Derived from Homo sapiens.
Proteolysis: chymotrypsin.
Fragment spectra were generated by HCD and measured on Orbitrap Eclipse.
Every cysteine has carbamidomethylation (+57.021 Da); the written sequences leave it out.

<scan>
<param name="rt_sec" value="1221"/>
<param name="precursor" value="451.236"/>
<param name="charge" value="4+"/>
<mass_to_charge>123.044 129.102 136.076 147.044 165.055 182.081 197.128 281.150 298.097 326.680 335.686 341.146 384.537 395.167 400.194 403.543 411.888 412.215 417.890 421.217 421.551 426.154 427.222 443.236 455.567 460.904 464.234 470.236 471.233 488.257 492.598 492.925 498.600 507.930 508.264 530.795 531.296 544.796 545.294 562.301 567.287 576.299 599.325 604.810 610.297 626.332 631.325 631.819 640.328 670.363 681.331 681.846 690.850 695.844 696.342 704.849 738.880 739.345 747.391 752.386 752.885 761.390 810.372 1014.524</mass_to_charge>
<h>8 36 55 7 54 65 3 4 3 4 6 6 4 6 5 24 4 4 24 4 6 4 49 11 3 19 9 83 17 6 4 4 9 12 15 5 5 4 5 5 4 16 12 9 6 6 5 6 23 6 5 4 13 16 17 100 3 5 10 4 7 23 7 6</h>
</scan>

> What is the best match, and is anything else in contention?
{"RENAKAKTDHGAEIVY": 0.99}

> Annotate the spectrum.
136.08 is imm(Y) | 182.08 is y1 | 281.15 is y2 | 326.68 is b6-H2O 2+ | 335.69 is b6 2+ | 384.54 is b10 3+ | 395.17 is int HGAE | 400.19 is b3 | 403.54 is b11 3+ | 427.22 is b12 3+ | 443.24 is a4 | 470.24 is b13 3+ | 471.23 is b4 | 507.93 is b14 3+ | 508.26 is b14 3+ 13C | 576.30 is b10 2+ | 599.33 is b5 | 604.81 is b11 2+ | 631.33 is b12-H2O 2+ | 631.82 is b12-NH3 2+ | 640.33 is b12 2+ | 670.36 is b6 | 695.84 is b13-H2O 2+ | 696.34 is b13-NH3 2+ | 704.85 is b13 2+ | 752.39 is b14-H2O 2+ | 752.89 is b14-NH3 2+ | 761.39 is b14 2+ | 1014.52 is b9

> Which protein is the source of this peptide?
Microtubule-associated protein tau (MAPT, P10636), residues 696 to 711.

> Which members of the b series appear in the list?
b3, b4, b5, b6, b9, b10, b11, b12, b13 and b14.

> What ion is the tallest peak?
The signal at m/z 704.849 is annotated b13 2+: the first 13 residues (RENAKAKTDHGAE), charge 2+.

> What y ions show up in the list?
y1 and y2.